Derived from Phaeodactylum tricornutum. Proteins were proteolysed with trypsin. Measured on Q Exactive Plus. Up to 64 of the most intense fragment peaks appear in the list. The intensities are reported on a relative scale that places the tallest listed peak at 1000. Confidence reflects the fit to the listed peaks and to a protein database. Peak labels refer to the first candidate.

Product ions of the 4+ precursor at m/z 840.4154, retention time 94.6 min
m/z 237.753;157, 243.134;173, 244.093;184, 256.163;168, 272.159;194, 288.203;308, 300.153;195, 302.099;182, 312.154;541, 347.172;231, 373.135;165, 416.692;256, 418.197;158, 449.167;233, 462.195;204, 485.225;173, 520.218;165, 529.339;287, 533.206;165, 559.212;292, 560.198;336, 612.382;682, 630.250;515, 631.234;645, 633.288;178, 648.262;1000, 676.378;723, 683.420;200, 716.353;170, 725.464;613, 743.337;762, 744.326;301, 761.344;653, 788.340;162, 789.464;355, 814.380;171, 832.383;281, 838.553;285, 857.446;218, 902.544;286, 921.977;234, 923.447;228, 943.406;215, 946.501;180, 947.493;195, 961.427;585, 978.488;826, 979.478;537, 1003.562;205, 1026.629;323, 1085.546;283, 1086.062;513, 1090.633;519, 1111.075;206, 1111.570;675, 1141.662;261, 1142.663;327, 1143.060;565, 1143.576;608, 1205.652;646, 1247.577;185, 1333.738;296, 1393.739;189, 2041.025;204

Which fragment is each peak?
mz,ion
243.134,internal-EL
244.093,internal-NE
256.163,internal-AIA
288.203,y2
300.153,internal-DAI
302.099,internal-DDA
347.172,b3
373.135,internal-NEE
449.167,internal-AFDD
462.195,b4
529.339,y4
559.212,b5-18
560.198,b5-17
612.382,y5-64
630.250,b6-18
631.234,b6-17
648.262,b6
676.378,y5
725.464,y6-64
743.337,b7-18
744.326,b7-17
761.344,b7
789.464,y6
814.380,b8-18
832.383,b8
838.553,y7-64
902.544,y7
943.406,b9-18
961.427,b9
978.488,y16^2
1026.629,y9-64
1085.546,y18^2
1090.633,y9
1111.075,y19-64^2
1141.662,y10-64
1142.663,y10-64 M+1
1143.060,y19^2
1205.652,y10
1333.738,y11

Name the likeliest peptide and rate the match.
QAFDDAIAELDTLNEESYKDSTLIM[Oxidation]QLLR (99%)

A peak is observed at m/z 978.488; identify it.
Peak m/z 978.488 -> y16^2: the last 16 residues (NEESYKDSTLIMQLLR), charge 2+.

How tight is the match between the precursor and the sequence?
Calculated m/z 840.4144 implies an error of +1.2 ppm.

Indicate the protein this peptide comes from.
14-3-3-like protein (PHATRDRAFT_5651, B7G5Y2), residues 192 to 220.

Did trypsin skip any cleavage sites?
Yes, 1: after K19.